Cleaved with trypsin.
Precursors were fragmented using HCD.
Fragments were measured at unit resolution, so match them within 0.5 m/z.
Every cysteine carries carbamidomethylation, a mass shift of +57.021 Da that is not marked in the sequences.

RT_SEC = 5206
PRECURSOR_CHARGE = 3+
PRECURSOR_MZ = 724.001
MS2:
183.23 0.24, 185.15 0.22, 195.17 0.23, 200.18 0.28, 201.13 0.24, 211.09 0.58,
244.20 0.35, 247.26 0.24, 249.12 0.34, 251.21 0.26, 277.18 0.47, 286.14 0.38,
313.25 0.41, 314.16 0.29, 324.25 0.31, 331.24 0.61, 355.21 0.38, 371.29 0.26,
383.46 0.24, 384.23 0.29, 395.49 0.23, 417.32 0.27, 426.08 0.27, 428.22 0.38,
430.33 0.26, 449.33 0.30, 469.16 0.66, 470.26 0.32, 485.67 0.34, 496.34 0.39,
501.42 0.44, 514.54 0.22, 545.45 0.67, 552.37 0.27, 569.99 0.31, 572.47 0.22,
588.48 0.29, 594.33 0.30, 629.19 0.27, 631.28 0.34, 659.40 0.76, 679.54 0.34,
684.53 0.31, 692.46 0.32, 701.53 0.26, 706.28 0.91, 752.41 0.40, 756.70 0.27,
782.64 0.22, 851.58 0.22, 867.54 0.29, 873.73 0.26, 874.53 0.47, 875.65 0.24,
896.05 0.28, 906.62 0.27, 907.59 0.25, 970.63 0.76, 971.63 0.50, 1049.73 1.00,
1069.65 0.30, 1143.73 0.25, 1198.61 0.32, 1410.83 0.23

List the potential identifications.
GDPLLYTPDEVDYM(ox)DVSPK
Confidence: 0.99
Other candidates: -

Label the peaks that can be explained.
y2 244.20, y3 331.24, y7++ 428.22, y4 430.33, b5 496.34, y5 545.45, b6 659.40, y6 692.46, y12++ 706.28, y13++ 756.70, y8 970.63, y8 iso1 971.63, y9 1069.65, y10 1198.61